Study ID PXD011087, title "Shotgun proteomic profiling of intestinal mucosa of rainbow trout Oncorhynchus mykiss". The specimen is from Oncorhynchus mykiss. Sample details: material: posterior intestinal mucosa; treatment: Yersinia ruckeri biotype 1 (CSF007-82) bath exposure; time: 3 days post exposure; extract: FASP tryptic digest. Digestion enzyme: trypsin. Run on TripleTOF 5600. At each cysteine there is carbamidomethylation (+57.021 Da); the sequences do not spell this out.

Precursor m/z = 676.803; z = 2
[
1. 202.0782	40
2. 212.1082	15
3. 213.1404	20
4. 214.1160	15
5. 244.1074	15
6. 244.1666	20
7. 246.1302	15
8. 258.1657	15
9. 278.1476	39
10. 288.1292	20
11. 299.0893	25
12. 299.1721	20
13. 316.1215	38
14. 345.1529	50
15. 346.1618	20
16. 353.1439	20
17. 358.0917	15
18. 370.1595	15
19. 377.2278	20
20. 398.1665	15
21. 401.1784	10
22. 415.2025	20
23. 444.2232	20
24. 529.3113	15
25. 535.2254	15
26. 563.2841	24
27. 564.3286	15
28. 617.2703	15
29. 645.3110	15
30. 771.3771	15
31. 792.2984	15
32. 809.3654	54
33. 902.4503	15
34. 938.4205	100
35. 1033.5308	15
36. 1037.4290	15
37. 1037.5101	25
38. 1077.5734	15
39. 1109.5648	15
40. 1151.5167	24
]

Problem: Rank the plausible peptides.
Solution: SNNVEMDWVMK - very strong, 99%

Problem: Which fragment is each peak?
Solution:
938.4205: y7
809.3654: y6
202.0782: b2
316.1215: b3
1151.5167: y9
288.1292: a3
377.2278: y3
398.1665: b4-NH3
401.1784: internal DWV

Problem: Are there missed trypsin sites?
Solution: No missed cleavages.

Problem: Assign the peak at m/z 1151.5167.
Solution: m/z 1151.5167 corresponds to y9, i.e. the last 9 residues (NVEMDWVMK), charge 1+.